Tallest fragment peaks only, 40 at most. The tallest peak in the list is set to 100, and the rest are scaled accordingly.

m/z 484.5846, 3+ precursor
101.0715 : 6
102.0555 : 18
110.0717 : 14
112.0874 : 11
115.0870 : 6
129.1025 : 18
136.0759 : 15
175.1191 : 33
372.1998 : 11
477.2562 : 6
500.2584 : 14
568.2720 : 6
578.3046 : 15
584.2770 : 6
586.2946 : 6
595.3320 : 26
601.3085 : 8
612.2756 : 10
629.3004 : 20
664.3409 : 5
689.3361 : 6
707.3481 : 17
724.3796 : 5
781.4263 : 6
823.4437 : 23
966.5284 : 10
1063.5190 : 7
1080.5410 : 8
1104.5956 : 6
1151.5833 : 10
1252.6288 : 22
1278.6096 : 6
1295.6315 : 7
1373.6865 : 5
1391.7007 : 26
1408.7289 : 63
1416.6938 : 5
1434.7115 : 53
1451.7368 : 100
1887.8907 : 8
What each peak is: 175.12 is y1 +R; 595.33 is y4 +TYR; 724.38 is y5 +E; 823.44 is y6 +V; 1080.54 is y8 +QE; 1151.58 is y9 +A; 1252.63 is y10 +T; 372.20 is b3 +(carb)-RTA; 500.26 is b4 +Q; 629.30 is b5 +E; 477.26 is y3-NH3; 578.30 is y4-NH3; 707.35 is y5-NH3; 1063.52 is y8-NH3; 612.28 is b5-NH3; 601.31 is a5; 1451.74 is parent; 101.07 is immonium Q; 102.06 is immonium E; 112.09 is immonium R-NH3; 136.08 is immonium Y
Candidate peptides:
1. (carb)-RTAQEVETYRR 90%
Modifications: carbamylation on the N-terminus; Monoisotopic mass: 1450.7277 Da; Precursor mass error: +2.9 ppm; Species: Homo sapiens; Stretches of unproven order: T8-R10

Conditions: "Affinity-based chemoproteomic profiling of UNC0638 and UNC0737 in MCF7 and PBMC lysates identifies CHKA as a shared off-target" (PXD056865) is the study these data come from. The sample was sourced from Homo sapiens. Experimental condition: strain: MCF7; material: whole cell lysate; extract: affinity pull-down on immobilised UNC0965 (biotinylated UNC0638). Digestion enzyme: trypsin. The mass spectrometer used for acquisition was Q Exactive. Fragment peaks have been charge-reduced to 1+ wherever their charge could be determined.